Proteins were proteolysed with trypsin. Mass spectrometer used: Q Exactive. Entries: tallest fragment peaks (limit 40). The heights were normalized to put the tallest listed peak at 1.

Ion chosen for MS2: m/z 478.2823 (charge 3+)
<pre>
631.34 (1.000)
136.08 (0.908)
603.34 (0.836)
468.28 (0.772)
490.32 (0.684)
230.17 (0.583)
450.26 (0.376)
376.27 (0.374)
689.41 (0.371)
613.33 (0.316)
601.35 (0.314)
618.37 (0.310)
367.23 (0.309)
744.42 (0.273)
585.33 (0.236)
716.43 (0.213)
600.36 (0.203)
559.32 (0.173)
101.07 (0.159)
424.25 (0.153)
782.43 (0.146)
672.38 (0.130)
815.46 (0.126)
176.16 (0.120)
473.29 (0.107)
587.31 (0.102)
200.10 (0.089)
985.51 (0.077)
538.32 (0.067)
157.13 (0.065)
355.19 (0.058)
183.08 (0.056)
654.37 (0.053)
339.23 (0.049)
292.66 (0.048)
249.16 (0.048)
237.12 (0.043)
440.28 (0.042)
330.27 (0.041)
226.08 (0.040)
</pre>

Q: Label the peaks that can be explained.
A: 376.27: y1 +K[+229.1629] | 490.32: y2 +N | 618.37: y3 +Q | 689.41: y4 +A | 367.23: b1 +[+229.1629]-H | 468.28: b2 +T | 631.34: b3 +Y | 744.42: b4 +I | 815.46: b5 +A | 473.29: y2-NH3 | 600.36: y3-H2O | 601.35: y3-NH3 | 672.38: y4-NH3 | 450.26: b2-H2O | 613.33: b3-H2O | 339.23: a1 | 440.28: a2 | 603.34: a3 | 716.43: a4 | 200.10: int. AQ | 101.07: immonium Q | 136.08: immonium Y | 230.17: whole tag

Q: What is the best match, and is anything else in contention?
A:
1. [+229.1629]-HTYIAQNK[+229.1629] - 0.99

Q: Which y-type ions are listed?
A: y1, y2, y3 and y4.

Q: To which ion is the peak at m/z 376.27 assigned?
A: That peak, m/z 376.27, is y1: the last residue (K), charge 1+.

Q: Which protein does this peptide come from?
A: Integrin alpha-2 domain-containing protein (NEMVEDRAFT_v1g238305, A7RHH6), residues 1019 to 1026.

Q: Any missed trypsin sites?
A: None present.